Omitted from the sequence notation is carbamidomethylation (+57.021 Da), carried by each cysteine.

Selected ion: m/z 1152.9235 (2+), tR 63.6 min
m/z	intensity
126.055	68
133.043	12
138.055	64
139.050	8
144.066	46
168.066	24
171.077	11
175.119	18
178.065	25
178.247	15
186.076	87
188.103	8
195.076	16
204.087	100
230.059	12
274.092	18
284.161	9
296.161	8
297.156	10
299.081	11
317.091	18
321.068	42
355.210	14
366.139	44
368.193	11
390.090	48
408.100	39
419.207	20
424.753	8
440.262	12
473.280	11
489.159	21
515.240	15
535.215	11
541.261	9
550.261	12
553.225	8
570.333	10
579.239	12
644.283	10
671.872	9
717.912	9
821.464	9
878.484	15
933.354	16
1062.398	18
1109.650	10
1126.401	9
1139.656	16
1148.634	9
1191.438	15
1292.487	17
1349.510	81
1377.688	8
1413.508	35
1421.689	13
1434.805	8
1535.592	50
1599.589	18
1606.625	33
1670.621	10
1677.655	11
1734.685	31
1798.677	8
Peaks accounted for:
a1 133.043
y1 175.119
b2 321.068
y3-CH4SO 355.210
b3-H2O 390.090
b3 408.100
y3 419.207
b4-H2O 489.159
y4-CH4SO 515.240
y4 579.239
y5-CH4SO 644.283
y7-CH4SO 933.354
y8-CH4SO 1062.398
y8 1126.401
y9-CH4SO 1191.438
y10-CH4SO 1292.487
y11-CH4SO 1349.510
y11 1413.508
y12-CH4SO 1535.592
y12 1599.589
y13-CH4SO 1606.625
y13 1670.621
y14-CH4SO 1677.655
y15-CH4SO 1734.685
y15 1798.677
Peptide candidates:
  CCSVGAAWGTEECEECPM(+15.99)R | fair
  CCSVGAAWGTEECEECP(+15.99)MR | speculative
The peaks do not settle the modification site.
Protein match: Fibrillin-1 (FBN1, P35555)

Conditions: organism=Homo sapiens. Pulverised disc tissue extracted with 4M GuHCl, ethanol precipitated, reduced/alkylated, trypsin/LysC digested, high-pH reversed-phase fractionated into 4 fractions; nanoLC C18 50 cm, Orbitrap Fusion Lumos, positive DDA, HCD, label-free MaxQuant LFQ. Experimental condition: material: intervertebral disc; extract: 4M guanidine hydrochloride extract, tryptic peptides; fraction: high pH reversed-phase fraction 2. Protein cleavage by trypsin. Fragmentation by HCD; spectra measured on Orbitrap Fusion Lumos.